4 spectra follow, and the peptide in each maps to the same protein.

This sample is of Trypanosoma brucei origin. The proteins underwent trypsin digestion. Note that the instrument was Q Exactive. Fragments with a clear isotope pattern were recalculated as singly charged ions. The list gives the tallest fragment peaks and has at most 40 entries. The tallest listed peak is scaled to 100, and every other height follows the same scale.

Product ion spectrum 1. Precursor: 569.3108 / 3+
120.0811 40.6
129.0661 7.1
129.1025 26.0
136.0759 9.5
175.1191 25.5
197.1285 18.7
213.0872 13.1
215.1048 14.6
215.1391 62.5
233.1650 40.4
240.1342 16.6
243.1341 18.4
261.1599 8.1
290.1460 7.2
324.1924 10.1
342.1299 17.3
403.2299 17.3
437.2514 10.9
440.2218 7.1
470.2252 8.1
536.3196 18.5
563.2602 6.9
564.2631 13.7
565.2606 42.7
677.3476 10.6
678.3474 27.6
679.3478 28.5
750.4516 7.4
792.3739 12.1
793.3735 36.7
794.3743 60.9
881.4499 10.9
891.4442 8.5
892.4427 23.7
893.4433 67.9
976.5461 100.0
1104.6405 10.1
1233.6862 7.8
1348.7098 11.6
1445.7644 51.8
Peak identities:
m/z 175.12: y1 +R
m/z 437.25: y3 +VY
m/z 536.32: y4 +V
m/z 750.45: y6 +TI
m/z 976.55: y8 +PE
m/z 1104.64: y9 +K
m/z 1233.69: y10 +E
m/z 1348.71: y11 +D
m/z 1445.76: y12 +P
m/z 261.16: b2 +LF
m/z 470.23: b8-NH3++
m/z 233.17: a2
m/z 342.13: internal PDE
m/z 120.08: F immonium
m/z 136.08: Y immonium
Candidate sequences:
1) LFPDEKPETIVVYR, very strong

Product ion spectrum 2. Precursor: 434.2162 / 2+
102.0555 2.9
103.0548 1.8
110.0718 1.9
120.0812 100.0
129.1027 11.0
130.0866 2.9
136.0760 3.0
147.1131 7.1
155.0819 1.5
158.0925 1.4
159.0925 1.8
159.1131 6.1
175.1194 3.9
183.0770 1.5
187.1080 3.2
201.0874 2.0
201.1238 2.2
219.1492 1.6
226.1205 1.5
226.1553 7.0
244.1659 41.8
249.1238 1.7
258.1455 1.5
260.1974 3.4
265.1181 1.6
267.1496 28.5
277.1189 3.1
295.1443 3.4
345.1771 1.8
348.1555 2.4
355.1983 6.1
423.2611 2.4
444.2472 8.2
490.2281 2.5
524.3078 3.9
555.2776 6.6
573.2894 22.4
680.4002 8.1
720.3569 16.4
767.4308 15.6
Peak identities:
m/z 147.11: y1 +K
m/z 244.17: y2 +P
m/z 444.25: y4 +AE
m/z 573.29: y5 +E
m/z 720.36: y6 +F
m/z 295.14: b2 +FF
m/z 129.10: y1-H2O
m/z 130.09: y1-NH3
m/z 226.16: y2-H2O
m/z 355.20: y3-H2O
m/z 555.28: y5-H2O
m/z 267.15: a2
m/z 183.08: internal EA-H2O
m/z 201.09: internal EA
m/z 249.12: internal FE-CO
m/z 277.12: internal FE
m/z 348.16: internal FEA
m/z 102.06: E immonium
m/z 120.08: F immonium
Candidate sequences:
1) FFEAEPK, very strong

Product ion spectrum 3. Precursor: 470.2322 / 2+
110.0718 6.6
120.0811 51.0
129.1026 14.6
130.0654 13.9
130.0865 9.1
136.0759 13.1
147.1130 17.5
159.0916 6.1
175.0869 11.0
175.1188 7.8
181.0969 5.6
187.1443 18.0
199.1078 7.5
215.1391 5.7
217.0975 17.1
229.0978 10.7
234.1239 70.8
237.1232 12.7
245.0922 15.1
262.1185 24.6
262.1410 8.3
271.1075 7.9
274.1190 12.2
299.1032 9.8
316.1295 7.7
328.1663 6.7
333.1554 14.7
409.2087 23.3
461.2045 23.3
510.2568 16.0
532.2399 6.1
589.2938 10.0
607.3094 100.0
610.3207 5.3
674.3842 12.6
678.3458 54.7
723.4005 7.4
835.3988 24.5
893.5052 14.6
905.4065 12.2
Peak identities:
m/z 147.11: y1 +K
m/z 262.14: y2 +D
m/z 409.21: y3 +F
m/z 510.26: y4 +T
m/z 607.31: y5 +P
m/z 678.35: y6 +A
m/z 262.12: b2 +NF
m/z 333.16: b3 +A
m/z 129.10: y1-H2O
m/z 130.09: y1-NH3
m/z 589.29: y5-H2O
m/z 245.09: b2-NH3
m/z 316.13: b3-NH3
m/z 234.12: a2
m/z 181.10: internal PT-H2O
m/z 199.11: internal PT
m/z 461.20: internal PTFD
m/z 120.08: F immonium
Candidate sequences:
1) NFAPTFDK, very strong

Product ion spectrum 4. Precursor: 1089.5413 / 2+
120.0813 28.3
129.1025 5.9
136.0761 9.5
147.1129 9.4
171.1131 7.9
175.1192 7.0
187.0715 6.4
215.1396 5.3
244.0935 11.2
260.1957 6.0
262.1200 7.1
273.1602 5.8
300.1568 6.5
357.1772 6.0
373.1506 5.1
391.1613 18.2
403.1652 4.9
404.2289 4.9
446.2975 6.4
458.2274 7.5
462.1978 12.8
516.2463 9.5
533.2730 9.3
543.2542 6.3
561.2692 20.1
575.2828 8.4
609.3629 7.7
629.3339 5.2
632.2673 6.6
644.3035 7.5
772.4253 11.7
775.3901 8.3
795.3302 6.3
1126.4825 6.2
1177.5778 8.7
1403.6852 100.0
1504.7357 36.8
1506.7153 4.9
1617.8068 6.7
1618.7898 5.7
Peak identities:
m/z 147.11: y1 +K
m/z 260.20: y2 +I
m/z 446.30: y4 +SV
m/z 609.36: y5 +Y
m/z 772.43: y6 +Y
m/z 1177.58: y9 +NYQ
m/z 1403.69: y11 +PE
m/z 1504.74: y12 +T
m/z 1617.81: y13 +I
m/z 171.11: b2 +VA
m/z 561.27: b6
m/z 775.39: b8 +IT
m/z 129.10: y1-H2O
m/z 543.25: b6-H2O
m/z 533.27: a6
m/z 187.07: internal GE
m/z 215.14: internal IT
m/z 244.09: internal EN
m/z 262.12: internal FGG
m/z 300.16: internal GEI
m/z 357.18: internal GGEI
m/z 391.16: internal FGGE
m/z 632.27: internal PENYQ
m/z 795.33: internal PENYQY
m/z 120.08: F immonium
m/z 136.08: Y immonium
Candidate sequences:
1) VAFGGEITPENYQYYSVIK, very strong

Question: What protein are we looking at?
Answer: Bloodstream-specific protein 2 (BS2, P12865).

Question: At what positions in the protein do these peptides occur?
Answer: FFEAEPK (175-181), LFPDEKPETIVVYR (182-195), VAFGGEITPENYQYYSVIK (221-239), NFAPTFDK (383-390).

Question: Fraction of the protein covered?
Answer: 48 of its 497 residues (10%).